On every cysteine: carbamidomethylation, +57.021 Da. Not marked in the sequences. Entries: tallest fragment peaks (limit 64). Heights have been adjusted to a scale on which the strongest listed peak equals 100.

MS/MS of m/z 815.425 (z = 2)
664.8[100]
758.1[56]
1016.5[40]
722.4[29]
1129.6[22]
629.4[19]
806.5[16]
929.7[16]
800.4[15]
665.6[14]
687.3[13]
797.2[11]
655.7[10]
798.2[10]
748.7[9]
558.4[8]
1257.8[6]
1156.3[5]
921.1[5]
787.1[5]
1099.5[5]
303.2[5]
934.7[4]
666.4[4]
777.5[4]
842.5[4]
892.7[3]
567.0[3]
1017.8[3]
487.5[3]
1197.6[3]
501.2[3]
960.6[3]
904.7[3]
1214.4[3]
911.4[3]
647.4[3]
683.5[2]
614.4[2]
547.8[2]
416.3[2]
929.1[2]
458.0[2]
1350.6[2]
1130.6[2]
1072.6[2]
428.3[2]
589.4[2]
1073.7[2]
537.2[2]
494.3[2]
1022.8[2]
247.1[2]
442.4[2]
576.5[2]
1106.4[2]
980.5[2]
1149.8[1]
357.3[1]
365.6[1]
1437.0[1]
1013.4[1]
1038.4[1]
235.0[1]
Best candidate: DAN(+0.98)AKLSELEAALQR
P(correct): 0.98
Modified residues: deamidation on N3 | Matched intensity: 68% | From protein: Keratin, type II cytoskeletal 8 (KRT8, P05787) | Protein positions: 348-362 | Organism: Homo sapiens
Peak assignments:
664.8[100] "y12++"
758.1[56] "y14++"
1016.5[40] "y9"
722.4[29] "y13++"
1129.6[22] "y10"
629.4[19] "y11++"
806.5[16] "precursor-H2O++"
929.7[16] "?"
800.4[15] "y7"
665.6[14] "?"
687.3[13] "y6"
797.2[11] "?"
655.7[10] "?"
798.2[10] "?"
748.7[9] "?"
558.4[8] "y5"
1257.8[6] "y11"
1156.3[5] "?"
921.1[5] "?"
787.1[5] "?"
1099.5[5] "?"
303.2[5] "y2"
934.7[4] "?"
666.4[4] "?"
777.5[4] "?"
842.5[4] "?"
892.7[3] "?"
567.0[3] "?"
1017.8[3] "?"
487.5[3] "y4"
1197.6[3] "b12-NH3"
501.2[3] "b5"
960.6[3] "?"
904.7[3] "?"
1214.4[3] "b12"
911.4[3] "?"
647.4[3] "?"
683.5[2] "?"
614.4[2] "b6"
547.8[2] "?"
416.3[2] "y3"
929.1[2] "?"
458.0[2] "?"
1350.6[2] "?"
1130.6[2] "y10 13C"
1072.6[2] "b10"
428.3[2] "?"
589.4[2] "?"
1073.7[2] "?"
537.2[2] "?"
494.3[2] "?"
1022.8[2] "?"
247.1[2] "?"
442.4[2] "?"
576.5[2] "?"
1106.4[2] "?"
980.5[2] "?"
1149.8[1] "?"
357.3[1] "?"
365.6[1] "?"
1437.0[1] "?"
1013.4[1] "?"
1038.4[1] "?"
235.0[1] "?"

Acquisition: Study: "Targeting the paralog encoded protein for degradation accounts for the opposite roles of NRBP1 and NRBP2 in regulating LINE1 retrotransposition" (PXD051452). Taxon: Homo sapiens. Proteins were digested with trypsin. Fragment masses are of low resolution, good to about 0.5 m/z.